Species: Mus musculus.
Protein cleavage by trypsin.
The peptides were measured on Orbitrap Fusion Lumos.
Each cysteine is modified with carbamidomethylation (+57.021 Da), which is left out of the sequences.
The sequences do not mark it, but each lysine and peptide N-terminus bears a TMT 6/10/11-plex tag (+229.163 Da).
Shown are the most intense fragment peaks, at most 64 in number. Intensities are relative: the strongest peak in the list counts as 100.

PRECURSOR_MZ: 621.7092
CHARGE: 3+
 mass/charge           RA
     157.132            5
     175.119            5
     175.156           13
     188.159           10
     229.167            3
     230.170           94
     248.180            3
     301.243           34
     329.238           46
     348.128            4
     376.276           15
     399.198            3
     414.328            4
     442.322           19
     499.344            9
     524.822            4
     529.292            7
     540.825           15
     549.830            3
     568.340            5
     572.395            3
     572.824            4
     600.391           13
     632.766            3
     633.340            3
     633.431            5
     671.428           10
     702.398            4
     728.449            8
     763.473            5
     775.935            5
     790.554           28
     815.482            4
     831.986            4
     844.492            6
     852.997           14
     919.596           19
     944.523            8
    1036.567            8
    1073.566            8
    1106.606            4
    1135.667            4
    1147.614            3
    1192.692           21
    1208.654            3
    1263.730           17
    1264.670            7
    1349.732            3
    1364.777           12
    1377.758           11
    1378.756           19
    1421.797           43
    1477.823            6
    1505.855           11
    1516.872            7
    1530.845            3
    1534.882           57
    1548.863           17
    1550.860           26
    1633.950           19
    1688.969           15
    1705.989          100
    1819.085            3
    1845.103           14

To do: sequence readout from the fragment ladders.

The 3+ precursor ion, m/z 621.7092, has neutral mass 1862.106 Da.

y ions, from the C-terminus, starting at water plus a proton (19.018):
y1 376.276: +357.258 = K(+229.16)
y3 790.554: +414.278 = a gap that may be G + K(+229.16) (this step gives no order)
y4 919.596: +129.042 = E
y6 1135.667: +216.071 = a gap that may be D + T, or E + S (this step gives no order)
y7 1192.692: +57.025 = G
y8 1263.730: +71.038 = A
y9 1364.777: +101.047 = T
y10 1421.797: +57.020 = G
y11 1534.882: +113.085 = L/I
Between the last y ion and the whole peptide (MH+): 328.23 = V with the terminal +229.16

From a start of one proton (1.007), the b ions read from the N-terminal end:
b1 329.238: +328.231 = V with the terminal +229.16
b2 442.322: +113.084 = L/I
b3 499.344: +57.022 = G
b4 600.391: +101.047 = T
b5 671.428: +71.037 = A
b6 728.449: +57.021 = G
b7 815.482: +87.033 = S
b8 944.523: +129.041 = E
b9 1073.566: +129.043 = E
What remains between the final b ion and the whole peptide (MH+, less water)? 771.54 = a gap, not read here

So far the sequence reads VLGTAGSEE[414.278]K, with masses in place of the unread parts. Leu and Ile weigh the same, so both are written L.

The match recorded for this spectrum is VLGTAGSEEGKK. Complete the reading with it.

Gap 414.278 -> GK(tmt) (414.279)
The whole peptide comes to 1862.108 Da, against 1862.106 measured.

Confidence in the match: 99%
Labelled peaks: 376.276 = y1, 790.554 = y3, 919.596 = y4, 524.822 = y5++, 1135.667 = y6, 568.340 = y6++, 1192.692 = y7, 1263.730 = y8, 1364.777 = y9, 1421.797 = y10, 1534.882 = y11, 329.238 = b1, 442.322 = b2, 499.344 = b3, 600.391 = b4, 671.428 = b5, 728.449 = b6, 815.482 = b7, 944.523 = b8, 1073.566 = b9, 702.398 = y10-H2O++, 1516.872 = y11-H2O, 301.243 = a1, 414.328 = a2, 572.395 = a4, 230.170 = intact tag